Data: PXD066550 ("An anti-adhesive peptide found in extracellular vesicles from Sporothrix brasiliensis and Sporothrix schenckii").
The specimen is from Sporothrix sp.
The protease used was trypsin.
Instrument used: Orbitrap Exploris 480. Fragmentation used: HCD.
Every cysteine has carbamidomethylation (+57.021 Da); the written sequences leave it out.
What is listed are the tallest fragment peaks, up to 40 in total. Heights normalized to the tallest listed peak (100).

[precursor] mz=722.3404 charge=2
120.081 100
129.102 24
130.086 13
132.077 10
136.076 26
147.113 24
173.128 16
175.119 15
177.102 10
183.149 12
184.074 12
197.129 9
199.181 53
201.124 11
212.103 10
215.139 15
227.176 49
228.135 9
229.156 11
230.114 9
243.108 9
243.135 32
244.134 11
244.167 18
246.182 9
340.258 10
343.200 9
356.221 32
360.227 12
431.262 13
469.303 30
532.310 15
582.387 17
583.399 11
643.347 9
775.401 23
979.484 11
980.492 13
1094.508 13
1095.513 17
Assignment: GDDFYAWFLGPR
Chance of being right: 0.60
Alternative assignments: KSVYTDADSDDVK picked at isotope +1, probability 0.10; none of these, probability 0.30
More than one sequence is compatible with the scan.
Peak labels for the leading candidate:
ion	m/z
F immonium	120.081
Y immonium	136.076
y1	175.119